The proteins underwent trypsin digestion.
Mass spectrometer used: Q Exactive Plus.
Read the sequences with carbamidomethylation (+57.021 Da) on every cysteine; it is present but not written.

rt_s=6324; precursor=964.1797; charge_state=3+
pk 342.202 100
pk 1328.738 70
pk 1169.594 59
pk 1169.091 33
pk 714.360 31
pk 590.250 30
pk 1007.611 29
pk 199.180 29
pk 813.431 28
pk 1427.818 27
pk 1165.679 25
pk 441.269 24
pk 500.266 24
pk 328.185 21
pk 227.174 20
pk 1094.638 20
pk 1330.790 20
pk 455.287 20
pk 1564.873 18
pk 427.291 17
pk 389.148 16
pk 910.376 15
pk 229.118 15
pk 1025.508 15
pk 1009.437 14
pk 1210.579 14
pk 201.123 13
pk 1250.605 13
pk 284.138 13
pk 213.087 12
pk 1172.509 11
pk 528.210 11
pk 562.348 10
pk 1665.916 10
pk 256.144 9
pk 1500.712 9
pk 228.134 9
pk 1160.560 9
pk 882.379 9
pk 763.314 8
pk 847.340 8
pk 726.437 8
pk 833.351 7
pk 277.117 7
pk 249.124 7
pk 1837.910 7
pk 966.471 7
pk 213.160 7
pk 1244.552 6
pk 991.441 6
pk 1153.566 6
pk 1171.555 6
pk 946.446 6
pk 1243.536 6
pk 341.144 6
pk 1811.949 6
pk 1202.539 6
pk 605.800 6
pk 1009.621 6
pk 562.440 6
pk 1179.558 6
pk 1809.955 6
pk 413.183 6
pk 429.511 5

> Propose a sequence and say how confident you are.
IIDLVPWEDGSTHVYASPAILLPMPR (prob. 99%)

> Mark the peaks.
500.266 (y4); 726.437 (y6); 1007.611 (y9); 1094.638 (y10); 1165.679 (y11); 1328.738 (y12); 1427.818 (y13); 1564.873 (y14); 1665.916 (y15); 1809.955 (y17); 1169.091 (y21^2); 227.174 (b2); 342.202 (b3); 455.287 (b4); 199.180 (a2); 427.291 (a4); 201.123 (int. ID-CO); 213.160 (int. LV); 229.118 (int. ID); 256.144 (int. PW-CO); 284.138 (int. PW); 328.185 (int. DLV); 413.183 (int. PWE); 441.269 (int. IDLV); 528.210 (int. PWED); 1169.594 (y21^2+i)

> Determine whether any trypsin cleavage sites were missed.
Missed sites: 0.

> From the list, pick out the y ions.
y4, y6, y9, y10, y11, y12, y13, y14, y15, y17 and y21.